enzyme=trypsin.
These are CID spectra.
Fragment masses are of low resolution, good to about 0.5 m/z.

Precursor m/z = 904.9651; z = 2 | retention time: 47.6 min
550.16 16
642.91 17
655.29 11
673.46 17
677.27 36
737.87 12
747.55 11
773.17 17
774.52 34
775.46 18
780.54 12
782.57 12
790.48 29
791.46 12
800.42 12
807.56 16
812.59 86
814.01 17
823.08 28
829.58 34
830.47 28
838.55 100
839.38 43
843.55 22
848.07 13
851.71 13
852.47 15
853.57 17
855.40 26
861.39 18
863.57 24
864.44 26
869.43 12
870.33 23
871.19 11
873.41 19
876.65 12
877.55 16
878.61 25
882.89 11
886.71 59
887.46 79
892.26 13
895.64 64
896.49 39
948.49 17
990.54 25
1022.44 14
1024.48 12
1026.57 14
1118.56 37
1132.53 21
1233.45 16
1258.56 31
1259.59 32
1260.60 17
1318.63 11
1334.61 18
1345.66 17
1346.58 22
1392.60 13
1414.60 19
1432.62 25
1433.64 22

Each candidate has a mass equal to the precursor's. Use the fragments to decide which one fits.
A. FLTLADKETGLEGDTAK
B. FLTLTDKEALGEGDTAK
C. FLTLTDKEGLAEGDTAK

(B)
How many b and y ions match? 4 for A, 11 for B and 8 for C.

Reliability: 0.99
Marked peaks:
673.46 b6-H2O
677.27 y7
790.48 y8
861.39 y9
895.64 precursor-H2O^2
948.49 b8
990.54 y10
1118.56 y11
1132.53 b10
1233.45 y12
1318.63 b12
1334.61 y13